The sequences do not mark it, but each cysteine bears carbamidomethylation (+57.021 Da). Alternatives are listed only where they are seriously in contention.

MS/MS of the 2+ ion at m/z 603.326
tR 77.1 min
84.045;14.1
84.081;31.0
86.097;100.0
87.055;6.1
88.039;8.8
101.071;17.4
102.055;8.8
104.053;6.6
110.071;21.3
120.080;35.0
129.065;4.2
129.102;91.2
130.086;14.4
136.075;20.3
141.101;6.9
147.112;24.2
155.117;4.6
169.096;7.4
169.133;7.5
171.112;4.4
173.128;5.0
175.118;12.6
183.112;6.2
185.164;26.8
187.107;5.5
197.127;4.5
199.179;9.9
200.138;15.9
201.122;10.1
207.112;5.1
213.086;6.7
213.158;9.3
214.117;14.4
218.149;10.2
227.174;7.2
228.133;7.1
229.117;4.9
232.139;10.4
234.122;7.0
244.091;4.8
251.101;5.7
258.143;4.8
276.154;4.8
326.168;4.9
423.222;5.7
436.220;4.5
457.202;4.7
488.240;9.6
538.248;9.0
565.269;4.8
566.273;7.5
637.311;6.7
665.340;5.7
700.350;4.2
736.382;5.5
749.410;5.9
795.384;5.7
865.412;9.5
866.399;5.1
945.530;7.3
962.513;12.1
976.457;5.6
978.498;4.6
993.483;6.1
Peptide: LVQEVVDFEK
Estimated confidence: confident, 99%
Alternative assignments: none close
Molecular formula: C55H88N12O18 | Theoretical neutral mass: 1204.6340 Da | Backbone bonds with an ion: 7 of 9 | Protein: Protein HTATIP2 (HTATIP2, A0A671VLP6) | Position in protein: 105-114
What each peak is:
L/I immonium 86.097
y1-H2O 129.102
F immonium 120.080
K-NH3 immonium 84.081
a2 185.164
y1 147.112
Q immonium 101.071
y1-NH3 130.086
E-H2O immonium 84.045
y8-H2O(2+) 488.240
b2 213.158
y4 538.248
D immonium 88.039
E immonium 102.055
y5 637.311
y8 993.483
y3 423.222
y8-NH3 976.457
y6 736.382
y2-H2O 258.143
y2 276.154

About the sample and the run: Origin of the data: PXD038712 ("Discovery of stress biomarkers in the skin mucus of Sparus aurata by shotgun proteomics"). organism=Sparus aurata. The protein sample was treated with trypsin for digestion. Acquisition was done on Q Exactive.